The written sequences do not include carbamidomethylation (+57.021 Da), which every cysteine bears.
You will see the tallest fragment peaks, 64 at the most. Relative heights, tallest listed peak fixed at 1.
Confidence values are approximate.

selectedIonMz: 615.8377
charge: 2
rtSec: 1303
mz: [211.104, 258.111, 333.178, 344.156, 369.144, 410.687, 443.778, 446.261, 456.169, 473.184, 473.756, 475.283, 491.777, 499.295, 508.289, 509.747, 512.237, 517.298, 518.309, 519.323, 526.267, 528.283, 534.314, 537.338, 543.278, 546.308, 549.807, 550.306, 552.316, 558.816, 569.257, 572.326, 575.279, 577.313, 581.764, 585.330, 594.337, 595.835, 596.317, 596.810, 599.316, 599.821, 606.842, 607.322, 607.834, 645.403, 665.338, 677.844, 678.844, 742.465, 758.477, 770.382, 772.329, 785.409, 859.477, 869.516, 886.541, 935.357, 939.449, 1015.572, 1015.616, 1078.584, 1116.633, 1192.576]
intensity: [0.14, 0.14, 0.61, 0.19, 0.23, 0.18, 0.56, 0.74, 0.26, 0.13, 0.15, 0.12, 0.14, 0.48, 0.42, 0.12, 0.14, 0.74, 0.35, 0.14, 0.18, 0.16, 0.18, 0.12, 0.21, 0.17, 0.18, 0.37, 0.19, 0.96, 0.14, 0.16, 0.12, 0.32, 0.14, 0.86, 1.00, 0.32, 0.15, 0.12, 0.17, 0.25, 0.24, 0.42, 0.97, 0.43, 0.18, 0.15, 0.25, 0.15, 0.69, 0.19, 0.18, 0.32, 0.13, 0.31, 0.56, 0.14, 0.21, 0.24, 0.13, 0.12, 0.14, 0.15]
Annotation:
333.178 → y3 +GEK
446.261 → y4 +L
517.298 → y5 +A
645.403 → y6 +K
758.477 → y7 +L
886.541 → y8 +Q
443.778 → y8^2
1015.572 → y9 +E
508.289 → y9^2
1116.633 → y10 +T
558.816 → y10^2
785.409 → b7
499.295 → y5-H2O
869.516 → y8-NH3
549.807 → y10-H2O^2
550.306 → y10-NH3^2
456.169 → b4-NH3
569.257 → b5-NH3
606.842 → p-H2O^2
607.322 → p-NH3^2
Proposed peptide: [Carbamyl]-ATEQLKALGEK (confidence 65%); else something else (confidence 35%)
Measured neutral mass: 1229.661 Da

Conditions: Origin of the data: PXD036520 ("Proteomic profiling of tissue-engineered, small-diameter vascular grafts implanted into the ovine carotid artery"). Sample organism: Ovis aries. enzyme=trypsin. Note that the instrument was timsTOF Pro.